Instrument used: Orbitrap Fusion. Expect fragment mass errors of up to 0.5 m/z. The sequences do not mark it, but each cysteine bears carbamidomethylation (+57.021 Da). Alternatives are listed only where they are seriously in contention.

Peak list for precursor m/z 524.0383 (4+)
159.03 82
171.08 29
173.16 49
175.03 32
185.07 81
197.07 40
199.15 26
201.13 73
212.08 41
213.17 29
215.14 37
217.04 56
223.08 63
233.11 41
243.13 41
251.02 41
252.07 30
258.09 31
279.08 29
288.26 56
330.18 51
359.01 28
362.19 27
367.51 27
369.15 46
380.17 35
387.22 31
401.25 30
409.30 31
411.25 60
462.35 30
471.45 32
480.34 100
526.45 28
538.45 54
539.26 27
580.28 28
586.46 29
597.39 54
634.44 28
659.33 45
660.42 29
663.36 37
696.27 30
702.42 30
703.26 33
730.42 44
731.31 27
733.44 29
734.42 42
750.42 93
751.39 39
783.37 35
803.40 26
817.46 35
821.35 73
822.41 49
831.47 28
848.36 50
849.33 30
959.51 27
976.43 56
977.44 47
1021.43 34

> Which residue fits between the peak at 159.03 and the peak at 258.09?
Observed difference: 99.06. Matching residue: valine (V). Residue mass: 99.07.

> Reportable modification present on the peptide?
Yes (a heavy SILAC label on K6 and a heavy SILAC label on K20).

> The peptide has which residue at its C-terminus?
Lysine [K].

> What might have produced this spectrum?
SAVADK[Label:13C(6)15N(2)]HELLSLASSNHLGK[Label:13C(6)15N(2)]
Estimated probability: 0.99

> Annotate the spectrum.
y2 212.08; y4 462.35; y6 663.36; y7 750.42; y8 821.35; y10 1021.43; b2 159.03; b3 258.09; b7(2+) 359.01; b9 959.51; b9(2+) 480.34; y7-NH3 733.44; y8-H2O 803.40; b6 or b11(2+) 580.28; y7 M+1 751.39; y8 M+1 822.41

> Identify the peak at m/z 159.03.
m/z 159.03: b2, the first 2 residues (SA), charge 1+.

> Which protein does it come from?
Eukaryotic translation initiation factor 3 subunit H (EIF3H, O15372), residues 222 to 241.

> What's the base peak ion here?
The ion b9(2+) gives the peak at m/z 480.34; it corresponds to the first 9 residues (SAVADKHEL), charge 2+.